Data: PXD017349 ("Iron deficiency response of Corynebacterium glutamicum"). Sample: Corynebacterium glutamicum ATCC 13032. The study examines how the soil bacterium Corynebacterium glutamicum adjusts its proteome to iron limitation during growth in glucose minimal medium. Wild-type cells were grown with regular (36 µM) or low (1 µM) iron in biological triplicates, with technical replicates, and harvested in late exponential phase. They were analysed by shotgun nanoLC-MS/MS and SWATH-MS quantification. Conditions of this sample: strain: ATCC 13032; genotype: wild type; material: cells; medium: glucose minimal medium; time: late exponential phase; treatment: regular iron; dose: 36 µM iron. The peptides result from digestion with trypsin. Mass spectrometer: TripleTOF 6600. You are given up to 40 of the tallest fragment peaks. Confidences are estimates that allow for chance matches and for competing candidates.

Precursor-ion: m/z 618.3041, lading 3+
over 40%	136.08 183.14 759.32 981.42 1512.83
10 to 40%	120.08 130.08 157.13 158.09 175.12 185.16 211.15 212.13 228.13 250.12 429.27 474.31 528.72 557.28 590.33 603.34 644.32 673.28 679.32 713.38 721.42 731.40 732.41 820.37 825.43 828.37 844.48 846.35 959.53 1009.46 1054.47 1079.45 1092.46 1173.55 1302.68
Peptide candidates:
  GRIDDSDSYIQEIVSR, 99%
Mods: none; Calculated mass: 1851.8963 Da; Bond coverage: 8 of 15; Protein: Tubulin-like protein (Cgl2723, Q8NM57); Protein positions: 570-585; Observed mass: 1851.890 Da; Order taken from the database: G1-D5, S6-D7, I13-S15
Assigned peaks:
175.12	y1
474.31	y4
603.34	y5
731.40	y6
844.48	y7
557.28	b5
759.32	b7
846.35	b8
158.09	y1-NH3
713.38	y6-H2O
136.08	Imm-Y